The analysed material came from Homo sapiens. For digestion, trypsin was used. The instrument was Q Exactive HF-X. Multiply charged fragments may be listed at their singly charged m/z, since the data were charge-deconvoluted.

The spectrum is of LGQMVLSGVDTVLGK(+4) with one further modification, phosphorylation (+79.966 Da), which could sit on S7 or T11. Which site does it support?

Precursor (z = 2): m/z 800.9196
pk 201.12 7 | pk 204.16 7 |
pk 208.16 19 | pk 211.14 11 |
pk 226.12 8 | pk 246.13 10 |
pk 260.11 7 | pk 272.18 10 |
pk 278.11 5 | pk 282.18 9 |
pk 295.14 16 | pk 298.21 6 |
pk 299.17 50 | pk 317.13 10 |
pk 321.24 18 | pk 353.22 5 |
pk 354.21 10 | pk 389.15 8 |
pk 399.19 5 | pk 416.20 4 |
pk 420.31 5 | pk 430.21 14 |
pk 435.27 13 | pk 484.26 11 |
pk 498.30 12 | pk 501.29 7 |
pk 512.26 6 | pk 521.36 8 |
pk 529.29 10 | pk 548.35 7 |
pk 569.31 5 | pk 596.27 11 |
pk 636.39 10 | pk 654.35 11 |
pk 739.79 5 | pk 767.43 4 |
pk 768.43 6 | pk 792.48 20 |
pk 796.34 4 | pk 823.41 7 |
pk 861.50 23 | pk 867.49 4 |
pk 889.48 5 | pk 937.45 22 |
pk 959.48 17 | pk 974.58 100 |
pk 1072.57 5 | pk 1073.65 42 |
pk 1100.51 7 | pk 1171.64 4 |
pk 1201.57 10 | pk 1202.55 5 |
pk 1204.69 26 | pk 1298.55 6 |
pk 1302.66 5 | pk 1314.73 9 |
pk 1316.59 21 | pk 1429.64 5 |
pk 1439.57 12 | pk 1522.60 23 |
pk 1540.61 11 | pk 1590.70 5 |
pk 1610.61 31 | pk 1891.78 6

For y5 at 521.36, y6 at 636.39 and y8 at 792.48, S7 gives a match and placement on T11 gives none. The modification is located at S7, i.e. LGQMVLS(ph)GVDTVLGK(+4).

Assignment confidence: 0.99
Assigned peaks:
201.12,internal-TV
208.16,y2
260.11,internal-QM
299.17,b3
317.13,internal-GQM
321.24,y3
416.20,internal-GQMV
420.31,y4
430.21,b4
501.29,a5
512.26,b5-NH3
521.36,y5
529.29,b5
636.39,y6
792.48,y8
861.50,y9-H3PO4
867.49,b9-H3PO4
959.48,y9
974.58,y10-H3PO4
1072.57,y10
1073.65,y11-H3PO4
1171.64,y11
1204.69,y12-H3PO4
1302.66,y12